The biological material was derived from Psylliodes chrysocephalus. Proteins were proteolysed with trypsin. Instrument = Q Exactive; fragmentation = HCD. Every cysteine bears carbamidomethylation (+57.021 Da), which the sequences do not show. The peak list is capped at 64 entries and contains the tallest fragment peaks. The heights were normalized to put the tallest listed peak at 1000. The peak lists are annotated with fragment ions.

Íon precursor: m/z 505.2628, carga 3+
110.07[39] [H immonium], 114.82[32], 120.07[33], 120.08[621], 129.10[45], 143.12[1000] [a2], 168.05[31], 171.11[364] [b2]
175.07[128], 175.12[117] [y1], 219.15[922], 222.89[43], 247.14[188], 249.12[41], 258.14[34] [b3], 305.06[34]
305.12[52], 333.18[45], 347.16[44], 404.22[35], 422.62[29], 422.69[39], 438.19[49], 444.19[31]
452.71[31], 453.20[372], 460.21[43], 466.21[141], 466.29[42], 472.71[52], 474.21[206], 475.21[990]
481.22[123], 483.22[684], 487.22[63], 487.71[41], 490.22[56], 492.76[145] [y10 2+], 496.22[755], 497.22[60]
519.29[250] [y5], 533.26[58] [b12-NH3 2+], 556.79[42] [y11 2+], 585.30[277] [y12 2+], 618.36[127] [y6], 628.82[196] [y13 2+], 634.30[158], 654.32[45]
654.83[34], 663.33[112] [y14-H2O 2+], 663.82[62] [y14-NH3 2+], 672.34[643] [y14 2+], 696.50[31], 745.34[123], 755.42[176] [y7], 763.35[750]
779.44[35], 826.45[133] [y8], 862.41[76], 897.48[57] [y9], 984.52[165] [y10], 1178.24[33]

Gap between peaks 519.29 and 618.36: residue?
Gap of 99.07 observed, consistent with residue mass 99.07 for valine (V).

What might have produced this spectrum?
AVSSGQSAAHVSVSAR
Chance of being right: 99%

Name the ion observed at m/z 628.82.
Peak m/z 628.82 -> y13 2+: the last 13 residues (SGQSAAHVSVSAR), charge 2+.